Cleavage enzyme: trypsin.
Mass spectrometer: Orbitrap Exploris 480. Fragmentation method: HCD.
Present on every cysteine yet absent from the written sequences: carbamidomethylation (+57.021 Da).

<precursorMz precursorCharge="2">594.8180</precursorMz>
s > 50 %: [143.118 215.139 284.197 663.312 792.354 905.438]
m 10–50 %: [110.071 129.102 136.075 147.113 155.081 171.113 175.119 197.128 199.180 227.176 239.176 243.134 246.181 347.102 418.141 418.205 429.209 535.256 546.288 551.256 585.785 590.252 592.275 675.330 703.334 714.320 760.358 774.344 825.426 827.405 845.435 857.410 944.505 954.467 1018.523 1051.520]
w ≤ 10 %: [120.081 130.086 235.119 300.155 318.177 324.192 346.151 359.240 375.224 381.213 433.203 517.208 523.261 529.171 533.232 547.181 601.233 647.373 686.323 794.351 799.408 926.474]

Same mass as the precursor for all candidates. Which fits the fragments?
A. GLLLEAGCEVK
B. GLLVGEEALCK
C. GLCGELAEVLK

Option: A; peptide: GLLLEAGCEVK.

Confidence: 0.99
Ions assigned: 129.102 -> y1-H2O | 130.086 -> y1-NH3 | 143.118 -> a2 | 147.113 -> y1 | 171.113 -> b2 | 199.180 -> int LL-CO | 227.176 -> int LL | 246.181 -> y2 | 284.197 -> b3 | 347.102 -> int GCE | 375.224 -> y3 | 418.141 -> int EAGC | 535.256 -> y4 | 592.275 -> y5 | 663.312 -> y6 | 774.344 -> y7-H2O | 792.354 -> y7 | 905.438 -> y8 | 1018.523 -> y9
Probable co-eluting peptide: EIVGLEIDGNK (2+), giving 243.134 -> b2 | 318.177 -> y3 | 433.203 -> y4 | 546.288 -> y5 | 675.330 -> y6 | 845.435 -> y8 | 944.505 -> y9